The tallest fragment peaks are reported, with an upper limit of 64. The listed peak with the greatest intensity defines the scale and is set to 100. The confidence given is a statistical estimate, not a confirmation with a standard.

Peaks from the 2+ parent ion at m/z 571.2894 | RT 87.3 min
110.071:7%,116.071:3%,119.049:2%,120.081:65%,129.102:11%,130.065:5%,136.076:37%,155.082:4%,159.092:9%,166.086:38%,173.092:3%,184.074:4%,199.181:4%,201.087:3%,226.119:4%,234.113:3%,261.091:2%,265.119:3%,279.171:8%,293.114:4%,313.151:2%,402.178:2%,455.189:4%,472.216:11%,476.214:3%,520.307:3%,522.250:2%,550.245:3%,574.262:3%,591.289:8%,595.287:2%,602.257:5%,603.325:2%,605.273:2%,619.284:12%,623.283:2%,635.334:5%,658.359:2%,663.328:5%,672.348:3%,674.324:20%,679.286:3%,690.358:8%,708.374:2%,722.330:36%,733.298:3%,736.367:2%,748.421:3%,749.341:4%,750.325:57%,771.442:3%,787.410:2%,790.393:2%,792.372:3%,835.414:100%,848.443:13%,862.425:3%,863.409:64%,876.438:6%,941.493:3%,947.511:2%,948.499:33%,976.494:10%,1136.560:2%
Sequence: AEDRFMLLF
Reliability: firm, 99%
Chemical formula: C53H80N12O14S
Backbone bonds with an ion: 6 of 8
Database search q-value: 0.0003
Protein's organism: Homo sapiens
Order not shown by the fragments: A1-E2, D3-R4
Annotated peaks: y1+ at 166.086, y2+ at 279.171, y7+ at 941.493, b2+ at 201.087, b4+ at 472.216, b5+ at 619.284, b6+ at 750.325, b7+ at 863.409, b8+ at 976.494, b4-NH3+ at 455.189, b5-NH3+ at 602.257, b6-NH3+ at 733.298, a2+ at 173.092, a5+ at 591.289, a6+ at 722.330, a7+ at 835.414, a8+ at 948.499, int(DRFM) at 550.245, Imm-F at 120.081

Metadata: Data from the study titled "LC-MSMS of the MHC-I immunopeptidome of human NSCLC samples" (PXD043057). The sample is from Homo sapiens. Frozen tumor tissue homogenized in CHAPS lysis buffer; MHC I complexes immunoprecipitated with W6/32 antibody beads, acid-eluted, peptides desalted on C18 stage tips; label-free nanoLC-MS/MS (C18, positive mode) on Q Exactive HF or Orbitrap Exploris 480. Sample conditions: material: lung tumor tissue; clinical group: non-small cell lung carcinoma; extract: MHC class I immunoprecipitation (W6/32), eluted peptides. No enzymatic digestion preceded the measurement of these peptides.